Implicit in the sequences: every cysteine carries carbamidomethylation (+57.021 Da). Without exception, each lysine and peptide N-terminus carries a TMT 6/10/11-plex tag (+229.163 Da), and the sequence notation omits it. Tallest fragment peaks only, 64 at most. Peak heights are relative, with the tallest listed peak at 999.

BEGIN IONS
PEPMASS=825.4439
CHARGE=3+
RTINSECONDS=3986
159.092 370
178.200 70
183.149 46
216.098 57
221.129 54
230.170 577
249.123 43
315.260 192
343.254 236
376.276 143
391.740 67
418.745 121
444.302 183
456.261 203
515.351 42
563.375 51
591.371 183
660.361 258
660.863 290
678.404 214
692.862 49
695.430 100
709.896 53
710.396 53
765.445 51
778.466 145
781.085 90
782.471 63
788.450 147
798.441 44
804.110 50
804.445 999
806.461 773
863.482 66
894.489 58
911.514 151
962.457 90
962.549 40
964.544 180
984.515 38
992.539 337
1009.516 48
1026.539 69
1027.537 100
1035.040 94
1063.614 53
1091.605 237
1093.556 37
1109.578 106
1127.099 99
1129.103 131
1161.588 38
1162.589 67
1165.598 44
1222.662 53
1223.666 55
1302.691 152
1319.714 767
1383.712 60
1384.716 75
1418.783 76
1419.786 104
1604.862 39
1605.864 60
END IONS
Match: ITFSQWVPLM(+15.99)DESYRK (99%)
Formula: C108[13C]8H178N24[15N]2O31S
Bonds covered: 11 of 15
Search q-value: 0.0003
Protein match: Bifunctional epoxide hydrolase 2 (Ephx2, P34914)
Residues: 58-73
Species: Mus musculus
Observed mass: 2473.310 Da
Annotated peaks:
376.28,y1 +K
782.47,y4 +SYR
391.74,y4++
911.51,y5 +E
456.26,y5++
1026.54,y6 +D
1383.71,y9 +PLM(+15.99)
343.25,b1 +I
444.30,b2 +T
591.37,b3 +F
678.40,b4 +S
806.46,b5 +Q
992.54,b6 +W
1091.61,b7 +V
515.35,y2-NH3
765.45,y4-NH3
894.49,y5-NH3
1009.52,y6-NH3
1109.58,y7-CH4SO
1222.66,y8-CH4SO
1319.71,y9-CH4SO
1418.78,y10-CH4SO
1604.86,y11-CH4SO
788.45,b5-H2O
315.26,a1
563.38,a3
778.47,a5
964.54,a6
1063.61,a7
804.11,precursor-CH4SO+++
216.10,internal SQ
221.13,internal TF-CO
249.12,internal TF
159.09,Imm-W
230.17,cleaved tag
1223.67,y8-CH4SO iso1
1384.72,y9 iso1
1419.79,y10-CH4SO iso1
1605.86,y11-CH4SO iso1

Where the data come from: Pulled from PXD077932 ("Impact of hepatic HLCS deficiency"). Organism of origin: Mus musculus. Conditions of this sample: run type: fraction series; material: liver; genotype: Hlcs floxed; time: 24 h fasted; tmt mix: eGFP-injected control and iCre-injected Hlcs liver knockout; fraction: 12. Cleavage enzyme: trypsin. Spectra were recorded on Orbitrap Fusion Lumos using HCD fragmentation.